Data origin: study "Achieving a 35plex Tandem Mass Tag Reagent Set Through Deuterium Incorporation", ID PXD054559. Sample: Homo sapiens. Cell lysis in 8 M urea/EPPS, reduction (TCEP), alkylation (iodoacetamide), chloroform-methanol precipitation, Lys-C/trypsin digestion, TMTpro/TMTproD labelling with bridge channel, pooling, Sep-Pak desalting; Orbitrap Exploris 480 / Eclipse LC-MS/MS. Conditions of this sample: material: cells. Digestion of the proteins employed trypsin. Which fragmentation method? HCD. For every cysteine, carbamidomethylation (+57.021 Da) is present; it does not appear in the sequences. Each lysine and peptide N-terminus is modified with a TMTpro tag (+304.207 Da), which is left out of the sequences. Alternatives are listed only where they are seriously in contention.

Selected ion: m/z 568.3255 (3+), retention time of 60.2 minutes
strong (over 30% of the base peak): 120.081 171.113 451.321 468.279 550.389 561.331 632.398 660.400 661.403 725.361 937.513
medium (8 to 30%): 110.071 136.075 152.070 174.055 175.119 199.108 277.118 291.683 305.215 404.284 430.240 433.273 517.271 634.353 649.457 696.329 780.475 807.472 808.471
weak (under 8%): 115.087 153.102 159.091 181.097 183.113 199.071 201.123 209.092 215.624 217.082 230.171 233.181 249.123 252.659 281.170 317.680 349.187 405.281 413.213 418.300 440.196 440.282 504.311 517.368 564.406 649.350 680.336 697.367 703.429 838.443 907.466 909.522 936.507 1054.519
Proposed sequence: YPCLSEVVK
Confidence in the match: 90%
Lower-ranked matches: n/a
Mods: only the fixed ones
Molecular formula: C65[13C]14H129N13[15N]4O21S
Theoretical neutral mass: 1701.9621 Da
Error: -4.3 ppm
Share of listed intensity explained: 26%
Cleavages seen: 6 of 8
From protein: 5'-3' exoribonuclease 1 (XRN1, Q8IZH2)
Position in protein: 14-22
Measured neutral mass: 1701.955 Da
Interpreted peaks: imm(Y) at 136.075, tag ion at 305.215, y5^2 at 433.273, a1 at 440.282, y1 at 451.321, b1 at 468.279, y2 at 550.389, y3 at 649.457, a3 at 697.367, b3 at 725.361, b4 at 838.443, b5-H2O at 907.466, b6 at 1054.519